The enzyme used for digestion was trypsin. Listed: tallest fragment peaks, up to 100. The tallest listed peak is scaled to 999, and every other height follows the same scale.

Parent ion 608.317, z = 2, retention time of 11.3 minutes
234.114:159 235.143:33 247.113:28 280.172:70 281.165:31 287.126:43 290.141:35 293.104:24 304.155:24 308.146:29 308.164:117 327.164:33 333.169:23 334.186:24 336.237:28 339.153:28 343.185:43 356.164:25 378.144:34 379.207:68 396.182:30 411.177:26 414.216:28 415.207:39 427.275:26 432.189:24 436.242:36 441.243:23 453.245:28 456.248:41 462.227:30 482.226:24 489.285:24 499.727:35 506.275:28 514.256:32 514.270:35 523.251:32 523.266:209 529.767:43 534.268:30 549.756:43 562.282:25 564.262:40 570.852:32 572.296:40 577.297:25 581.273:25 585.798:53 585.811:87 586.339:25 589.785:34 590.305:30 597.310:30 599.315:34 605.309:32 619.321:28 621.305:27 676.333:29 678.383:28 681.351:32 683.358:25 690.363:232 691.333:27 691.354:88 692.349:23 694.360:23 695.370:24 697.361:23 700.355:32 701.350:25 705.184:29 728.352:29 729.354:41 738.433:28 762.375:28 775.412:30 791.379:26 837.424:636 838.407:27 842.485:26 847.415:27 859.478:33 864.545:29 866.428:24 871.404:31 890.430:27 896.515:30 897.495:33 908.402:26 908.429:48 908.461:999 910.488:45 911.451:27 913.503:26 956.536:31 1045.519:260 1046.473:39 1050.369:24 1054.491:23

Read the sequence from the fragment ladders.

The 2+ precursor at m/z 608.317 corresponds to a neutral mass of 1214.619 Da.

From the C-terminus, the y series, with water plus one proton (19.018) as its origin:
y? 619.321: +600.303 = residues left unassigned
y? 690.363: +71.042 = A
y? 837.424: +147.061 = F
y? 908.461: +71.037 = A
y? 1045.519: +137.058 = H
Remainder from the last y ion to MH+: 170.11 = L/I with the terminal +57.02

With a proton (1.007) as the starting point, the b ladder from the N-terminus reads:
b? 379.207: +378.200 = residues left unassigned
b? 597.310: +218.103 = a gap, perhaps A + F
b? 728.352: +131.042 = M
Remaining mass between the last b ion and MH+ - H2O: 469.26 = residues left unassigned

Sequence with mass gaps: (cam)-LHAFAM<469.26>. Mass does not tell L from I, so L stands for either.

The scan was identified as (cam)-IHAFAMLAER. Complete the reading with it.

The gap of 469.26 is LAER, calculated 469.265.
The peptide's calculated mass is 1214.623 Da.

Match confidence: probable
Fragment assignments: y5 at 619.321, y6 at 690.363, y7 at 837.424, y8 at 908.461, y9 at 1045.519, y9(2+) at 523.266, b3 at 379.207, b5 at 597.310, b6 at 728.352, y9-H2O(2+) at 514.256, a2 at 280.172, a6 at 700.355, prec-H2O(2+) at 599.315